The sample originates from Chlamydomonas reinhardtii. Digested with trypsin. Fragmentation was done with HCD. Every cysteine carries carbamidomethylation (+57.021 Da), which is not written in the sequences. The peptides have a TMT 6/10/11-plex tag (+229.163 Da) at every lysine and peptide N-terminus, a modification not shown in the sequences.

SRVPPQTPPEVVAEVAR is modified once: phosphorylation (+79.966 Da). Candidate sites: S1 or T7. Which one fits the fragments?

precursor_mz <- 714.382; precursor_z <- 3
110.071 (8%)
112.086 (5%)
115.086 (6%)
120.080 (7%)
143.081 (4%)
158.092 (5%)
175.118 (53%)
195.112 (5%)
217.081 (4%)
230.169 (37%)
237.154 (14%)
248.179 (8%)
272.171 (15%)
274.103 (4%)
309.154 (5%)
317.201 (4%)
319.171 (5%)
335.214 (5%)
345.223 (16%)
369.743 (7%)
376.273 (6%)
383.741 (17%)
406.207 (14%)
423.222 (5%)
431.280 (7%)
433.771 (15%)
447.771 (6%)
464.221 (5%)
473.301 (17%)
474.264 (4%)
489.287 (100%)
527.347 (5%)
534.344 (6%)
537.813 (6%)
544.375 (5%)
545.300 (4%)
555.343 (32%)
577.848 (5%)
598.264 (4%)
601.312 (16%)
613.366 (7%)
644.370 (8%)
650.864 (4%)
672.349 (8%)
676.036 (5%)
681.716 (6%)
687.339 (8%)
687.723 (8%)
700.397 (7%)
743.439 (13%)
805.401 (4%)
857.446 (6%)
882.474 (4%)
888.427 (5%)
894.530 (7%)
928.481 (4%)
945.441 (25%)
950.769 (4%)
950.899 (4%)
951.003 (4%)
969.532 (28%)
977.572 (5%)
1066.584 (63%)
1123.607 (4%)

The peptide is SRVPPQT(ph)PPEVVAEVAR, with the modification on T7. Judged by b2++ at 237.154, b5++ at 383.741 and b2 at 473.301, the fit is to T7 and not to S1.

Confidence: confident
Ion assignments: 175.118 is y1, 345.223 is y3, 474.264 is y4, 545.300 is y5, 644.370 is y6, 743.439 is y7, 969.532 is y9, 1066.584 is y10, 317.201 is b1, 473.301 is b2, 237.154 is b2++, 335.214 is b4++, 383.741 is b5++, 894.530 is b6, 447.771 is b6++, 158.092 is y1-NH3, 555.343 is b3-NH3, 977.572 is b7-H3PO4, 489.287 is b7-H3PO4++, 537.813 is b8-H3PO4++, 650.864 is b10-H3PO4++, 700.397 is b11-H3PO4++, 544.375 is a3, 681.716 is precursor-H3PO4+++, 195.112 is internal PP, 423.222 is internal PPEV, 112.086 is imm. R-NH3, 230.169 is cleaved tag